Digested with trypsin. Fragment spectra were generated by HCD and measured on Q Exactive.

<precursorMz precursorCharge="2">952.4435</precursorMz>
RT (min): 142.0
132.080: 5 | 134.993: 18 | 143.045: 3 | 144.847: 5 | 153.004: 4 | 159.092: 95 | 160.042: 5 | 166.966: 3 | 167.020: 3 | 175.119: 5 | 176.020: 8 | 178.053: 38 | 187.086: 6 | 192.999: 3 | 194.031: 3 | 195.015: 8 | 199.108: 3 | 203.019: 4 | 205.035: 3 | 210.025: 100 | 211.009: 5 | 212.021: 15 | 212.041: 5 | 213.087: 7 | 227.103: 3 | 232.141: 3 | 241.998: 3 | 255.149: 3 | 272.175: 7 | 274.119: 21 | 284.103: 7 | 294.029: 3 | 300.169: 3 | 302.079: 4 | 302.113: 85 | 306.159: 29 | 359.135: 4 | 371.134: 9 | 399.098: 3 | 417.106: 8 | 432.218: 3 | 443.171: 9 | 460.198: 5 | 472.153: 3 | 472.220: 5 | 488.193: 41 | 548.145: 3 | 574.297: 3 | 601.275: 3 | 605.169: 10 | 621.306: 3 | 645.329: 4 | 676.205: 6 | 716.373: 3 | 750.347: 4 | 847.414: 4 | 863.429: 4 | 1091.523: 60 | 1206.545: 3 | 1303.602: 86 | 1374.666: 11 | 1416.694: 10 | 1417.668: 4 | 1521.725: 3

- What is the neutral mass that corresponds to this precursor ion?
  The expression (m/z − 1.00728) × 2 evaluates to 1902.872 Da.

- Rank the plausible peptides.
  DWWLPDPMLEVTDMR
Confidence in the match: near certain, 99%

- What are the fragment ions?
  159.092,imm W
1303.602,y(11)
302.113,b(2)
1091.523,y(9)
488.193,b(3)
306.159,y(2)
274.119,a(2)
1416.694,y(12)
284.103,b(2)-H2O
272.175,int WL-CO
213.087,int PD
460.198,a(3)
175.119,y(1)
863.429,y(7)
750.347,y(6)
601.275,b(4)
1206.545,y(10)
432.218,y(7)++
300.169,int WL
621.306,y(5)